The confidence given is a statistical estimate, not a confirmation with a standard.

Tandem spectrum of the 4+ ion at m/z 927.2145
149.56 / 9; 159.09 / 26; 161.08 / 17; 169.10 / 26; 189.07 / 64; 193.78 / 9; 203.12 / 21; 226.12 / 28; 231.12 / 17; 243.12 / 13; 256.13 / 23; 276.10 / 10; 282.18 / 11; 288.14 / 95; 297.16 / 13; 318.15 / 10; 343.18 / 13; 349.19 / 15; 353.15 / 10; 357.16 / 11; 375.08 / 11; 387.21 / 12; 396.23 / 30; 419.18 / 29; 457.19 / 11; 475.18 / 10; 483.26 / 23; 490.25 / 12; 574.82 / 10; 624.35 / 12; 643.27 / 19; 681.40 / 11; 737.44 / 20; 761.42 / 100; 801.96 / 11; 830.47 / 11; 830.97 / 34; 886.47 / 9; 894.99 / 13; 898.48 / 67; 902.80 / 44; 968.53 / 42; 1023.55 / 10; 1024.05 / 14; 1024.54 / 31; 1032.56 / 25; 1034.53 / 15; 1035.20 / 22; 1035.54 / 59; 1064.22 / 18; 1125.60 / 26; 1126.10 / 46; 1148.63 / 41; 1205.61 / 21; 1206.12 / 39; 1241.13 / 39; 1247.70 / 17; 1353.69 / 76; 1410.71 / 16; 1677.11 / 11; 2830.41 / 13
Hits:
* GMVMVSPALNPQAC[Carbamidomethyl]WQFEGEILVLHHPTTISSR | high
Modified residues: carbamidomethylation on C14 | Molecular formula: C164H257N45O47S3 | Monoisotopic mass: 3704.8266 Da | Precursor error: +0.6 ppm | Intensity explained: 84% | Source protein: GTP-binding protein 1 (LOC113504522, A0A7E5WPH0) | Residues: 441-473 | Residues whose order the peaks leave open: G1-M2, V5-S6, P7-L9, P11-Q12, P27-I30, S31-R33
Peaks accounted for:
y(3): 349.19
y(7): 761.42
y(8): 898.48
y(9): 1035.54
y(10): 1148.63
y(10)++: 574.82
y(11): 1247.70
y(11)++: 624.35
y(13)++: 737.44
y(14)++: 801.96
y(15)++: 830.47
y(16)++: 894.99
y(17)++: 968.53
y(18)++: 1032.56
y(19)++: 1125.60
y(20)++: 1205.61
y(21)++: 1241.13
y(23)++: 1353.69
y(23)+++: 902.80
y(24)++: 1410.71
y(27)+++: 1034.53
b(2): 189.07
b(3): 288.14
b(4): 419.18
y(16)-NH3++: 886.47
y(18)-H2O++: 1023.55
y(18)-NH3++: 1024.05
a(2): 161.08
internal PA: 169.10
internal MV-CO: 203.12
internal PQ: 226.12
internal MV: 231.12
internal SPA: 256.13
internal PAL: 282.18
internal PQA: 297.16
internal MVS: 318.15
internal PALN: 396.23
internal PQAC[Carbamidomethyl]: 457.19
internal C[Carbamidomethyl]WQ: 475.18
internal PQAC[Carbamidomethyl]W: 643.27
immonium W: 159.09
y(18)-NH3++ isotope: 1024.54
y(19)++ isotope: 1126.10
y(20)++ isotope: 1206.12

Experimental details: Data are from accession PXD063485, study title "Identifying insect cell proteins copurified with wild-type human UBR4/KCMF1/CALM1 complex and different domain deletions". The specimen is from Trichoplusia ni. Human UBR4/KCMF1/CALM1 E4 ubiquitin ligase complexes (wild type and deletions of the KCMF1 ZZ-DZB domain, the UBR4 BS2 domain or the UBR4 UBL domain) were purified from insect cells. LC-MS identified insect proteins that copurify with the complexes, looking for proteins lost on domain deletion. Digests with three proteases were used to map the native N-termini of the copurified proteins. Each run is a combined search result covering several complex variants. Recorded for this sample: strain: High Five cells; material: purified recombinant human UBR4/KCMF1/CALM1 complex with copurified insect proteins; extract: HisTrap affinity and size-exclusion purification. Protein digestion was performed with trypsin. Fragmentation: HCD; instrument: Orbitrap Exploris 480.